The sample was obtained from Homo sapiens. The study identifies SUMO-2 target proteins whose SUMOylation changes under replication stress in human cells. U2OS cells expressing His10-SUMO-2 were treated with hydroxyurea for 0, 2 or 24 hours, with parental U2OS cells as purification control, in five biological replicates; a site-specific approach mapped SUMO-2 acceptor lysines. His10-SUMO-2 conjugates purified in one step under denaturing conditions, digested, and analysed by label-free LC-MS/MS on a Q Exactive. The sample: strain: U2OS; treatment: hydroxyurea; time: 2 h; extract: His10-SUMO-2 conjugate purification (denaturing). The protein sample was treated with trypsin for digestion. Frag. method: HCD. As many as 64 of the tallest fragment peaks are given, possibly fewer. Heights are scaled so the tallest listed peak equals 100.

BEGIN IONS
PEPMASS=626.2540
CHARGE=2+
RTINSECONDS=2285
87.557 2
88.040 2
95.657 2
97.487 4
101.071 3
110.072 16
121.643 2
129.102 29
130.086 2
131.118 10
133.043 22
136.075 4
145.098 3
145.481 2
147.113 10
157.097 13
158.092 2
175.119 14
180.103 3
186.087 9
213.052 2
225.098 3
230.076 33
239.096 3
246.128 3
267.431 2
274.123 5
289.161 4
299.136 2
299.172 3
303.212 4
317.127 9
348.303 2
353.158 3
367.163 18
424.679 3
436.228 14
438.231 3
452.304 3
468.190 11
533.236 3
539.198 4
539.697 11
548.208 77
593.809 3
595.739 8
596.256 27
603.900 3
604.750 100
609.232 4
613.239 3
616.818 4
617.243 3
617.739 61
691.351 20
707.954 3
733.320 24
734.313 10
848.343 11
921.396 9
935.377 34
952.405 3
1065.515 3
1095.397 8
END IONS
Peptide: [Carbamyl]-LC[Carbamidomethyl]SDHC[Carbamidomethyl]FNR (0.99)
Mods: carbamylation on the N-terminus, carbamidomethylation on C2 and carbamidomethylation on C6
Precursor mass error: +1.1 ppm
Protein match: Zinc finger MYM-type protein 2 (ZMYM2, Q9UBW7)
Residues: 447-455
Explained peaks: 548.208 is y8++, 617.739 is precursor-NH3++, 935.377 is y7+, 129.102 is a1+, 596.256 is y4+, 733.320 is y5+, 133.043 is immonium C(cam), 367.163 is y5++, 110.072 is immonium H, 436.228 is y3+, 175.119 is y1+, 157.097 is b1+, 848.343 is y6+, 539.697 is y8-NH3++, 468.190 is y7++, 317.127 is b2+, 1095.397 is y8+, 539.198 is b8++, 289.161 is y2+, 617.243 is precursor-H2O++, 424.679 is y6++, 158.092 is y1-NH3+, 88.040 is immonium D